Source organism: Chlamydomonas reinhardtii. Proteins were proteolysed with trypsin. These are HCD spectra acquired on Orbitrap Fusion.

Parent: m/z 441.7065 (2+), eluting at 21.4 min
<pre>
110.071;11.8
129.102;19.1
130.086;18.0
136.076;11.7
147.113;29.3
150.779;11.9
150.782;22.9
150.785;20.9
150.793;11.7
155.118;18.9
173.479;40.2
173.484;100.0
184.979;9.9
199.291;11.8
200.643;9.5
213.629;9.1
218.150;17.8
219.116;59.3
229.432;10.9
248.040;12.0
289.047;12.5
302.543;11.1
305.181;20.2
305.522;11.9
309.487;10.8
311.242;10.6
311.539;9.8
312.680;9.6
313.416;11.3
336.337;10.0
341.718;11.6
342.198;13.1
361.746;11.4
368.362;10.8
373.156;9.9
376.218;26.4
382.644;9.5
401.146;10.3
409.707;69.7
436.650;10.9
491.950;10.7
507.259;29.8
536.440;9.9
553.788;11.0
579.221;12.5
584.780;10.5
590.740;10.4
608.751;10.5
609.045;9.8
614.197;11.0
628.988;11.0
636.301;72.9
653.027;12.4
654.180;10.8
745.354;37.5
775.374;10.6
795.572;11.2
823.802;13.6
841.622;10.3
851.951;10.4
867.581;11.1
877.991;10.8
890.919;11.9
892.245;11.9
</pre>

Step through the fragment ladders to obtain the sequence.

At charge 2+, a precursor m/z of 441.7065 gives a neutral mass of 881.398 Da.

y fragments, read from the C-terminus, starting with one water and one proton (19.018):
y1 147.113: +128.095 = K
y2 218.150: +71.037 = A
y3 305.181: +87.031 = S
y4 376.218: +71.037 = A
y5 507.259: +131.041 = M
y6 636.301: +129.042 = E
Gap from the last y ion to MH+: 246.10 = possibly M(+15.99) + V

So far the sequence reads <gap 246.10>EMASAK, with masses in place of the unread parts.

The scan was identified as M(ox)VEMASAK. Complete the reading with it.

- M(ox)V: calculated 246.104, observed 246.10
Calculated mass 881.399 Da; observed 881.398 Da.

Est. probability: 0.99
Fragment assignments: y1 +K at 147.11, y2 +A at 218.15, y3 +S at 305.18, y4 +A at 376.22, y5 +M at 507.26, y6 +E at 636.30, y1-H2O at 129.10, y1-NH3 at 130.09, a2 at 219.12, parent-CH4SO^2 at 409.71